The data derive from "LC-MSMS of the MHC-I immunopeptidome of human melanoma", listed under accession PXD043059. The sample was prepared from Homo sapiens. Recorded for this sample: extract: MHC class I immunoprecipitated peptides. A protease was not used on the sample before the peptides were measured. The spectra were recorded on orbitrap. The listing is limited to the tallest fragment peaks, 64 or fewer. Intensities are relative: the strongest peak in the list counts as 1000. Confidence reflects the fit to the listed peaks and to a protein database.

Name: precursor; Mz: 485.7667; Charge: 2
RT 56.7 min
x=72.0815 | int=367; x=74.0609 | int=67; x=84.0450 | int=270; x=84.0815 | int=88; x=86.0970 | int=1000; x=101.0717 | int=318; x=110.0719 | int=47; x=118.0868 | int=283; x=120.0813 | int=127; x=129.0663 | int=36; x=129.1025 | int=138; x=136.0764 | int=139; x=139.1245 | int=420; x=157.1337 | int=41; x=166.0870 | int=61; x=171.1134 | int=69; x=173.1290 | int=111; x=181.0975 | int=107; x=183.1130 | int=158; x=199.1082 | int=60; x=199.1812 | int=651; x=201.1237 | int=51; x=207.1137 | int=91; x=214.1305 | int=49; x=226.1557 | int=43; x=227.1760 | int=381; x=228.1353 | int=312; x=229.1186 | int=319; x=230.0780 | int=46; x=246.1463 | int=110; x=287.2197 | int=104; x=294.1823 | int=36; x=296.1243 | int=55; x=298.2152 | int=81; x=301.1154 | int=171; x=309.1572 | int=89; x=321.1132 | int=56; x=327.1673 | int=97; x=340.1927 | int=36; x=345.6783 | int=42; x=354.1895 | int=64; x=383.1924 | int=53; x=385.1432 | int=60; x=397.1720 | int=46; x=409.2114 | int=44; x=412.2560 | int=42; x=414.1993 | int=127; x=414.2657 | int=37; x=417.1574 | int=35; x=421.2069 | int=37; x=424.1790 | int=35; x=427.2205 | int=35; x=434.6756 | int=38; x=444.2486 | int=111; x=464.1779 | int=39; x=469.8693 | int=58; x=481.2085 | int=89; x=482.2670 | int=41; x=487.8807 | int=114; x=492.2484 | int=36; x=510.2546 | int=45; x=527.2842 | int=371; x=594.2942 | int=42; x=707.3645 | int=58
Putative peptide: ILANDPTQV
Match confidence: 99%
Close rivals: none in contention
PTMs: none | Formula: C42H71N11O15 | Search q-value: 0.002 | From protein: Mitogen-activated protein kinase kinase kinase 6 (MAP3K6, O95382) | Location: 449-457 | Order taken from the database: P6-T7
Assigned peaks:
imm V 72.0815
imm T 74.0609
imm Q-NH3 84.0450
imm L/I 86.0970
imm Q 101.0717
y1 118.0868
PT-CO internal 171.1134
PT-H2O internal 181.0975
PT internal 199.1082
a2 199.1812
b2 227.1760
y2-H2O 228.1353
y2-NH3 229.1186
ND internal 230.0780
y2 246.1463
b3 298.2152
AND internal 301.1154
PTQ-H2O internal 309.1572
PTQ internal 327.1673
b4 412.2560
LAND internal 414.1993
y4-NH3 427.2205
y4 444.2486
b5-NH3 510.2546
b5 527.2842